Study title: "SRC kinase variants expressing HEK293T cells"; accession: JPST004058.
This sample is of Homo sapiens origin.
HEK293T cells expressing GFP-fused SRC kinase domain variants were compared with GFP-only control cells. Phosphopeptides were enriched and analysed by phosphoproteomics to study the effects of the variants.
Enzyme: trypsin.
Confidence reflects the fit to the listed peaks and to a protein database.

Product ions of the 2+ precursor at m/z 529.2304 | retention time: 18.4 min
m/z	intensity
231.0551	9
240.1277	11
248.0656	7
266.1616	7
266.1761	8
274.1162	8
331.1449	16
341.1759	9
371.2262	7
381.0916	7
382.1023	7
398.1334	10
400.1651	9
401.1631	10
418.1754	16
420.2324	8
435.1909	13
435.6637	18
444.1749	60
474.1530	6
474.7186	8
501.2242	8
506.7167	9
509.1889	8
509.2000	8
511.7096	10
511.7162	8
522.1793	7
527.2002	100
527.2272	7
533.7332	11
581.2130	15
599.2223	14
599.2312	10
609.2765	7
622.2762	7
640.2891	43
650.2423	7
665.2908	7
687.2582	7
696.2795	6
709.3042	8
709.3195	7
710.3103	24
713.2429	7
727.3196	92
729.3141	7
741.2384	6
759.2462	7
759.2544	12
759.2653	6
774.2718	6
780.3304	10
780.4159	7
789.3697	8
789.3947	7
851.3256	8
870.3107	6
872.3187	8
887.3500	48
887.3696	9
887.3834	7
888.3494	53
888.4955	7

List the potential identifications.
  GLC(cam)SIY(ph)HK 99%

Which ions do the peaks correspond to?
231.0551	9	none
240.1277	11	none
248.0656	7	none
266.1616	7	y2-H2O
266.1761	8	none
274.1162	8	none
331.1449	16	b3
341.1759	9	none
371.2262	7	none
381.0916	7	none
382.1023	7	none
398.1334	10	none
400.1651	9	b4-H2O
401.1631	10	none
418.1754	16	b4
420.2324	8	none
435.1909	13	none
435.6637	18	y6-NH3++
444.1749	60	y6++
474.1530	6	none
474.7186	8	none
501.2242	8	none
506.7167	9	none
509.1889	8	y3-H2O
509.2000	8	none
511.7096	10	none
511.7162	8	none
522.1793	7	none
527.2002	100	y3
527.2272	7	none
533.7332	11	none
581.2130	15	int SIY(ph)H
599.2223	14	none
599.2312	10	none
609.2765	7	none
622.2762	7	y4-H2O
640.2891	43	y4
650.2423	7	none
665.2908	7	none
687.2582	7	none
696.2795	6	none
709.3042	8	y5-H2O
709.3195	7	none
710.3103	24	none
713.2429	7	none
727.3196	92	y5
729.3141	7	none
741.2384	6	none
759.2462	7	none
759.2544	12	none
759.2653	6	none
774.2718	6	none
780.3304	10	none
780.4159	7	none
789.3697	8	none
789.3947	7	none
851.3256	8	none
870.3107	6	y6-NH3
872.3187	8	none
887.3500	48	y6
887.3696	9	none
887.3834	7	none
888.3494	53	y6 isotope
888.4955	7	none

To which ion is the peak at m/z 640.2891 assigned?
The ion observed at m/z 640.2891 is y4. It represents the last 4 residues (IYHK), charge 1+.

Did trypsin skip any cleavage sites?
It has none.